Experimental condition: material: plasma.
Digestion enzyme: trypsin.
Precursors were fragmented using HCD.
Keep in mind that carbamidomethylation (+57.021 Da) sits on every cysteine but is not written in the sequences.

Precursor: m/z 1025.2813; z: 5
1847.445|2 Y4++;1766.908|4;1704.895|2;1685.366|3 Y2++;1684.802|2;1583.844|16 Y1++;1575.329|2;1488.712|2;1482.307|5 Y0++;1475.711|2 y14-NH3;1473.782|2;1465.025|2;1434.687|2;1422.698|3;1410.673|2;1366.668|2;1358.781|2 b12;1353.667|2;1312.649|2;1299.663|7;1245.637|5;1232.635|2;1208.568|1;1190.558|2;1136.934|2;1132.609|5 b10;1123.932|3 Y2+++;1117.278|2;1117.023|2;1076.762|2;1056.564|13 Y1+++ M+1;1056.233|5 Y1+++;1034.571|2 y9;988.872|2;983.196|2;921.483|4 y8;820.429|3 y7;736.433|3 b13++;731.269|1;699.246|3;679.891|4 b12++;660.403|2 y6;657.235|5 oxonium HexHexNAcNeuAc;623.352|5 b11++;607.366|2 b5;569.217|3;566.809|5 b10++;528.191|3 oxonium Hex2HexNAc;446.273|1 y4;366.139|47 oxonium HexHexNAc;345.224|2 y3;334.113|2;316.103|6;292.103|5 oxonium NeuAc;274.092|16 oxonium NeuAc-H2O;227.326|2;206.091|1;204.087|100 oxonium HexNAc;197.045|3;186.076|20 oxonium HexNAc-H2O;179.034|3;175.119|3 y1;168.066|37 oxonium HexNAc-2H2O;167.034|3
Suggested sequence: LSLHRPALEDLLLGSEAN(HexNAc6Hex4NeuAc1)LTCTLTGLR via the M+1 peak
Confidence in the match: very likely, 90%
Modifications: an N-glycan of composition HexNAc6Hex4NeuAc1 on N18; Chemical formula: C211H354N44O99S; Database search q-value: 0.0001; Order not shown by the fragments: L1-R5, P6-D10, G14-N18, T22-L23, G25-L26